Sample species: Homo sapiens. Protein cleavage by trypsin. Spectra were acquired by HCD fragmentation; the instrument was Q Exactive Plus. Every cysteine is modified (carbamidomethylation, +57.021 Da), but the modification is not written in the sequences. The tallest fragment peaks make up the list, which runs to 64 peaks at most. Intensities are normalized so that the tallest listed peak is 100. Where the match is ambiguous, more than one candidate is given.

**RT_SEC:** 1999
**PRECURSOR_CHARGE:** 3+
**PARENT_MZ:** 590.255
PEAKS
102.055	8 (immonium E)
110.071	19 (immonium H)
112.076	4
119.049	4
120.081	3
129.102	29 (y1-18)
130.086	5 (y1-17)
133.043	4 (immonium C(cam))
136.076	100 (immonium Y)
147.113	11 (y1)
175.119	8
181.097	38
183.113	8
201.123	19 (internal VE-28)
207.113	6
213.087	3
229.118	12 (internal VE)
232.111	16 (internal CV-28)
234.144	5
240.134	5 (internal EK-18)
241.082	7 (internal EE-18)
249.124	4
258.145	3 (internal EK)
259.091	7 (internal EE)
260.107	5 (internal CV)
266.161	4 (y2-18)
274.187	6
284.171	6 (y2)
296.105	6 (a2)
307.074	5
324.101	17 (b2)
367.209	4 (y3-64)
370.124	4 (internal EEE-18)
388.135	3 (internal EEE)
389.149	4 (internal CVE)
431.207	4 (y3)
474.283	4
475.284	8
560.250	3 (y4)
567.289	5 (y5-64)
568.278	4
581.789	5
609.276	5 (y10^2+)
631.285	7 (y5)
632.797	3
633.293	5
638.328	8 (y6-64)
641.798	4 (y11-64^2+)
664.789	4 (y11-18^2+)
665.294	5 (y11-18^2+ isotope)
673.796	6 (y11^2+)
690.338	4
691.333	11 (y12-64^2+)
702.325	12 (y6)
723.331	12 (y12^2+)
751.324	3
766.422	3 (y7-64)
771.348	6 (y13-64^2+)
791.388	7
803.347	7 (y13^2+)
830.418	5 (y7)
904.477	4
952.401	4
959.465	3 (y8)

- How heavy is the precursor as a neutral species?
  A neutral mass of 1767.743 Da follows from (m/z − 1.00728) × 3.

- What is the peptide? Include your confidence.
  YCVEEEEKAAEM[Oxidation]HK
Estimated confidence: 99%

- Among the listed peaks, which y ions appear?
  y1, y2, y3, y4, y5, y6, y7, y8, y10, y11, y12 and y13.